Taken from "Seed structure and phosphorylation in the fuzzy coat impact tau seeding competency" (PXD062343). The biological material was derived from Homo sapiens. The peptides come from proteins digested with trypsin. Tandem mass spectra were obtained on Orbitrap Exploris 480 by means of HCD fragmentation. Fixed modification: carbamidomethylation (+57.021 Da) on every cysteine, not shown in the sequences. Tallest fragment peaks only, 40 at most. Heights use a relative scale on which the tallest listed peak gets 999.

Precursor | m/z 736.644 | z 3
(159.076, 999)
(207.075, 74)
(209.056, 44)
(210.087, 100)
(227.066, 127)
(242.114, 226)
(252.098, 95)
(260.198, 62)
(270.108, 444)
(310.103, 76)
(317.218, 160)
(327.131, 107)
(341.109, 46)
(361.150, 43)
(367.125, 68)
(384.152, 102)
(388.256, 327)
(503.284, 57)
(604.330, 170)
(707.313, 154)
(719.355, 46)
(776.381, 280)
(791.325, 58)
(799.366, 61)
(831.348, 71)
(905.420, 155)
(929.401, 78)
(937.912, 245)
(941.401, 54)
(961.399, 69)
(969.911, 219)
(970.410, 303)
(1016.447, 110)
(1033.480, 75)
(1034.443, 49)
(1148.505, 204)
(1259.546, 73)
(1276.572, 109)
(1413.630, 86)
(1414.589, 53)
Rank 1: (+26.02)-DQGGYTM(+15.99)HQDQEGDTDAGLK 85%; or something unlisted 15%
Theoretical neutral mass: 2206.9073 Da; Intensity explained: 71%; Backbone bonds with an ion: 16 of 19; Stretches of unproven order: D1-Q2, T6-M7, L19-K20
Peak assignments:
(159.076, 999) = unknown
(207.075, 74) = unknown
(209.056, 44) = unknown
(210.087, 100) = unknown
(227.066, 127) = unknown
(242.114, 226) = a2
(252.098, 95) = b2-18
(260.198, 62) = y2
(270.108, 444) = b2
(310.103, 76) = b3-17
(317.218, 160) = y3
(327.131, 107) = b3
(341.109, 46) = unknown
(361.150, 43) = unknown
(367.125, 68) = b4-17
(384.152, 102) = b4
(388.256, 327) = y4
(503.284, 57) = y5
(604.330, 170) = y6
(707.313, 154) = y13^2
(719.355, 46) = y7
(776.381, 280) = y8
(791.325, 58) = unknown
(799.366, 61) = unknown
(831.348, 71) = y15^2
(905.420, 155) = y9
(929.401, 78) = unknown
(937.912, 245) = y18-64^2
(941.401, 54) = y17^2
(961.399, 69) = y18-17^2
(969.911, 219) = y18^2
(970.410, 303) = y18^2+i
(1016.447, 110) = y10-17
(1033.480, 75) = y10
(1034.443, 49) = unknown
(1148.505, 204) = y11
(1259.546, 73) = y12-17
(1276.572, 109) = y12
(1413.630, 86) = y13
(1414.589, 53) = unknown